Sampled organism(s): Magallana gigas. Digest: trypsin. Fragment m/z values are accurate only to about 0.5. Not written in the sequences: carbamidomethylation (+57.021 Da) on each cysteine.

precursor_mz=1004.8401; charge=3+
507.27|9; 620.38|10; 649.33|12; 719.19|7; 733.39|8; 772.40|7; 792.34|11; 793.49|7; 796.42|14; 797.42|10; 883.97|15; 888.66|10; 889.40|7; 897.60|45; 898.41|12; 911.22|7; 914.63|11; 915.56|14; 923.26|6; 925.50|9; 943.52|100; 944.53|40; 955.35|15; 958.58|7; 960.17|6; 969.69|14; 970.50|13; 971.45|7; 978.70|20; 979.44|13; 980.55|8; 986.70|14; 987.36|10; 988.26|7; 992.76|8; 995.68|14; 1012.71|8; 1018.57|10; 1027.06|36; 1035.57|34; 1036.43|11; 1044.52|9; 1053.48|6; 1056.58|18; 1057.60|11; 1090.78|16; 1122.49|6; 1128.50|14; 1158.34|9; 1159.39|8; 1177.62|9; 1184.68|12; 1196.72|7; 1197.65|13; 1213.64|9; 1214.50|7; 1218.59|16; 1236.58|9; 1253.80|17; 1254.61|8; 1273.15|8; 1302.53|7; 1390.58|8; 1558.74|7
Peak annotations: 507.27 (y4), 620.38 (y5 +I), 733.39 (y6 +L), 943.52 (y8 +PL), 1056.58 (y9 +L), 1184.68 (y10 +Q), 1558.74 (y13 +MNE), 1044.52 (y17++), 1053.48 (b9), 1213.64 (b10 +C), 978.70 (b16++), 1035.57 (b17++ +L), 1253.80 (b21++), 925.50 (b8 or y8-H2O), 944.53 (y8 M+1), 1057.60 (y9 M+1), 1214.50 (b10 M+1)
Proposed sequence: TSEHQLTQQCQIMNEQLPLLIQGFR, 99%
PTMs: only the fixed ones
Molecular formula: C129H210N38O41S2
Theoretical neutral mass: 3011.4957 Da
Mass error: +0.9 ppm
Intensity explained: 38%
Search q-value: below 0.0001
Observed mass: 3011.498 Da
Order not fixed by the main ion series: T1-Q8, Q11-I12, M13-E15, P18-L19, Q22-R25